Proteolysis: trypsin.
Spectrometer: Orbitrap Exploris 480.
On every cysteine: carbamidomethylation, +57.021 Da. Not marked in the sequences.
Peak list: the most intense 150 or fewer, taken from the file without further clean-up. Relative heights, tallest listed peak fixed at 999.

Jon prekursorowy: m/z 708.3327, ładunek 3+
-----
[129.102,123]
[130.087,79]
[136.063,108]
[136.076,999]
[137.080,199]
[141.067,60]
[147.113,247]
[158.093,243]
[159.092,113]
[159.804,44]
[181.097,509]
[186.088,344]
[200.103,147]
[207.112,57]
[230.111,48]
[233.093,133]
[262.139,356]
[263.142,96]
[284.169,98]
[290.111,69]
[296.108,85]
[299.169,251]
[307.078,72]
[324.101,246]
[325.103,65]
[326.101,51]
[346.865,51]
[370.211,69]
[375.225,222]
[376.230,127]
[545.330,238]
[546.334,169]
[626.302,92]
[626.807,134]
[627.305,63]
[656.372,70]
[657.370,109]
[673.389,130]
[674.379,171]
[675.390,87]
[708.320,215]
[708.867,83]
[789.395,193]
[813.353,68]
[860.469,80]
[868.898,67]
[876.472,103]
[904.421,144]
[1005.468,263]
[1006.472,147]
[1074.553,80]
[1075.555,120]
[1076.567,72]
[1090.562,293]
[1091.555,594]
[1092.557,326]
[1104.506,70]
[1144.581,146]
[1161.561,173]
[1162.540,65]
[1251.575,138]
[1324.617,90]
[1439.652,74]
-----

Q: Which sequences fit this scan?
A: NAIAQWDYGVTDDGVAYHK, probability 99%

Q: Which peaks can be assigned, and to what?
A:
129.102 y1-H2O+
130.087 y1-NH3+
136.076 immonium Y
137.080 immonium Y isotope
147.113 y1+
158.093 a2+
159.092 immonium W
186.088 b2+
200.103 int AQ
284.169 y2+
299.169 b3+
370.211 b4+
789.395 y7+
904.421 y8+
1005.468 y9+
1006.472 y9+ isotope
1161.561 y11+
1324.617 y12+
1439.652 y13+

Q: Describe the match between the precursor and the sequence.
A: The calculated m/z comes out at 708.3325, for an error of +0.3 ppm.

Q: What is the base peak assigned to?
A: m/z 136.076 is labelled immonium Y, which refers to the immonium ion of tyrosine.